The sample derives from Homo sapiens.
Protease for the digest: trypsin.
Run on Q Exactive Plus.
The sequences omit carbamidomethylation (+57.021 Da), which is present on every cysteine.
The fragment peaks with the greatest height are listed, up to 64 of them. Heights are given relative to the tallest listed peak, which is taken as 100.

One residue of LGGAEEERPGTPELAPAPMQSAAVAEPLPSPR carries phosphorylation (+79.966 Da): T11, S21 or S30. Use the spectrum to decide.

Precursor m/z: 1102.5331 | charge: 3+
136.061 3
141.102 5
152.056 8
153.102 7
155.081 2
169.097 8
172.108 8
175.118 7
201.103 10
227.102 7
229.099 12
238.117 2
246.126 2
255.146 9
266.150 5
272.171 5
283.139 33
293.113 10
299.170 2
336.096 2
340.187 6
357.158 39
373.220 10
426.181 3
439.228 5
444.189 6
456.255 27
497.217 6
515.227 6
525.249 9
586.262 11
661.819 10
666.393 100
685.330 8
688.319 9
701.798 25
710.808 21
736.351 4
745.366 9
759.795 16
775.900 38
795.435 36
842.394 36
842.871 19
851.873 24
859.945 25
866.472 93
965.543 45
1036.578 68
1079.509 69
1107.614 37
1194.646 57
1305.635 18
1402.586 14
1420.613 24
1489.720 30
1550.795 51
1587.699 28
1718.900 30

The ions y15 2+ at 775.900, y12 at 1194.646 and y15 at 1550.795 fit T11 and not S21. T11 accounts for y6 at 666.393, y8 at 866.472 and y10 at 1036.578, which S30 cannot do. LGGAEEERPGT(ph)PELAPAPMQSAAVAEPLPSPR, with T11 as the site.

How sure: near certain, 99%
Peak identities: 141.102 AP-CO internal; 153.102 b2-H2O; 155.081 PG internal; 169.097 AP internal; 175.118 y1; 201.103 PM-CO internal; 227.102 PE internal; 229.099 PM internal; 255.146 y2-NH3; 266.150 PAP internal; 272.171 y2; 299.170 b4; 336.096 PGT(ph) internal; 340.187 PEL internal; 357.158 PMQ internal; 439.228 y4-NH3; 444.189 PMQS internal; 456.255 y4; 515.227 PMQSA internal; 525.249 PAPMQ internal; 586.262 PMQSAA internal; 666.393 y6; 745.366 b15-H3PO4 2+; 775.900 y15 2+; 795.435 y7; 842.394 b8; 842.871 b16 2+; 859.945 y17 2+; 866.472 y8; 965.543 y9; 1036.578 y10; 1079.509 b11-H3PO4; 1107.614 y11; 1194.646 y12; 1489.720 b15-H3PO4; 1550.795 y15; 1587.699 b15; 1718.900 y17